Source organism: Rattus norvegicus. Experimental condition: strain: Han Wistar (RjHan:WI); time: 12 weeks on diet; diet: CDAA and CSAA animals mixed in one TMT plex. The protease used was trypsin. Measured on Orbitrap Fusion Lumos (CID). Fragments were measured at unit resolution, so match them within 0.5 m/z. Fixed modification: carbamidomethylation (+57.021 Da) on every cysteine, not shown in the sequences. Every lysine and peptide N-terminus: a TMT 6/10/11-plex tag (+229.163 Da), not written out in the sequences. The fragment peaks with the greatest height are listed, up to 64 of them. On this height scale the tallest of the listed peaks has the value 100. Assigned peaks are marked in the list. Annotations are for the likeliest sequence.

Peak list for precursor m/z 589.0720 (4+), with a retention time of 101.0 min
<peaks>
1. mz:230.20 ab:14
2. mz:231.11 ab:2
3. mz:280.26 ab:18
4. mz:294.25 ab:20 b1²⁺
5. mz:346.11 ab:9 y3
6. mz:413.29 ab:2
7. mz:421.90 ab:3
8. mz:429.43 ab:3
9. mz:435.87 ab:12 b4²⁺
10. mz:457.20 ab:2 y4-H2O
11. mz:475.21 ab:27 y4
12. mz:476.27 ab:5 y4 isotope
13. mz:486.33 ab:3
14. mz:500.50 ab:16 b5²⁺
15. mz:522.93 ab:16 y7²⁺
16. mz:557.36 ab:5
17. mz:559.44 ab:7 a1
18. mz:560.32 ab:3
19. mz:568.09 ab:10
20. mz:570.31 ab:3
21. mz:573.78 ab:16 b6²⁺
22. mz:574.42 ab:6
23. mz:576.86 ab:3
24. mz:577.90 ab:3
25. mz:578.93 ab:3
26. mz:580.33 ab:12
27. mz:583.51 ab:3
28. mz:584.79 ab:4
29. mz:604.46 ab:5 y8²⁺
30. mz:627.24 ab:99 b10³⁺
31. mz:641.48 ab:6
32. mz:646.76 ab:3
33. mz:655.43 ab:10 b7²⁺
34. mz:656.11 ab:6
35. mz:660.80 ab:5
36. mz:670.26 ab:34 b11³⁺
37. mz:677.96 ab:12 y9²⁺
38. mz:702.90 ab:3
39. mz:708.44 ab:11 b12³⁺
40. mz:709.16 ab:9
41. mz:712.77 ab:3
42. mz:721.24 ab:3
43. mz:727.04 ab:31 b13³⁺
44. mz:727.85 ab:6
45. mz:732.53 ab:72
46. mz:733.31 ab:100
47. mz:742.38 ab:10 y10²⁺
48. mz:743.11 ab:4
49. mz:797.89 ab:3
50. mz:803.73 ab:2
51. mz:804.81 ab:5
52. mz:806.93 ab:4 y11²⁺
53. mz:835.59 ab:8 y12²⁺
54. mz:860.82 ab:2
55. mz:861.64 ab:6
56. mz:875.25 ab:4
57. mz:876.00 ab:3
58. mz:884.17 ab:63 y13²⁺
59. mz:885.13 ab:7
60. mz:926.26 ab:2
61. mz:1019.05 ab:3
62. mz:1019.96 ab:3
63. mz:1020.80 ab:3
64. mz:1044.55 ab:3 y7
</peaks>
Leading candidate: KPGEEFYPKDENGR (0.99)
PTMs: only the fixed ones | Chemical formula: C97[13C]12H168N23[15N]3O31 | Monoisotopic mass: 2352.2682 Da | Precursor mass error: -4.0 ppm | Matched intensity: 54% | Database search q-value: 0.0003 | Source protein: Aldo-keto reductase family 1 member D1 (Akr1d1, P31210) | Location: 125-138 | Precursor neutral mass: 2352.259 Da | Cleavage: one end was not made by the enzyme | Residues whose order the peaks leave open: P8-D10